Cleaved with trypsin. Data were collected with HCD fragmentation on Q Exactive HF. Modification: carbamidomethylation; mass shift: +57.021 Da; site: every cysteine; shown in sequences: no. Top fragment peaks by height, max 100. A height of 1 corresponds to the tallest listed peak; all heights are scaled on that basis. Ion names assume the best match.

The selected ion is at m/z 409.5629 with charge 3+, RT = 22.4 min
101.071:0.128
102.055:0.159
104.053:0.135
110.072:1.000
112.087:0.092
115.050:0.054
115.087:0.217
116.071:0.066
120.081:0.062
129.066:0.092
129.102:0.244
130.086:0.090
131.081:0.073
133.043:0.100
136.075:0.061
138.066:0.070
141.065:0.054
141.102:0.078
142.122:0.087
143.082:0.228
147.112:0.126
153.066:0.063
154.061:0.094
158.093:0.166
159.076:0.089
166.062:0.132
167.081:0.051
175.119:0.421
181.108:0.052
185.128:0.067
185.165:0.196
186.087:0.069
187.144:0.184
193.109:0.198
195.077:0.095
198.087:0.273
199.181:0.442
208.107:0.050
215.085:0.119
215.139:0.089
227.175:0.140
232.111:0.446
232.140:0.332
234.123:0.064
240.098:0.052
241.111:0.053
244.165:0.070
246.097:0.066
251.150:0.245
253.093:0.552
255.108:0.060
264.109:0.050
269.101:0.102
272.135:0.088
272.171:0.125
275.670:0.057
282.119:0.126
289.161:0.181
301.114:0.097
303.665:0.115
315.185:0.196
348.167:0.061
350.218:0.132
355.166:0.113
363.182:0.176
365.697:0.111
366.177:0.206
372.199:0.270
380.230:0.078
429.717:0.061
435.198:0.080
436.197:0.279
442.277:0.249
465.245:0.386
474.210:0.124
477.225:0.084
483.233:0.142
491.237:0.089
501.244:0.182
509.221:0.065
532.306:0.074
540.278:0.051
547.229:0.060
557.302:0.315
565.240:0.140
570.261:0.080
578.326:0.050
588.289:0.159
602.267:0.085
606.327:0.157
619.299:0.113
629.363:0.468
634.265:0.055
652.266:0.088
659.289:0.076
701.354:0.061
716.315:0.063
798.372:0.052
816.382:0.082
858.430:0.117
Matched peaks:
immonium E 102.06
y1-H2O 129.10
y1-NH3 130.09
y1 147.11
a2 199.18
b2 227.18
y6^2 315.19
y9^2 429.72
y10^2 465.25
y5 532.31
y12^2 557.30
y6 629.36
y9 858.43
Candidate peptides:
* ILAAGGDPGEAKK, 99%
Chemical formula: C53H91N15O18 | Monoisotopic mass: 1225.6667 Da | Precursor mass error: +0.2 ppm | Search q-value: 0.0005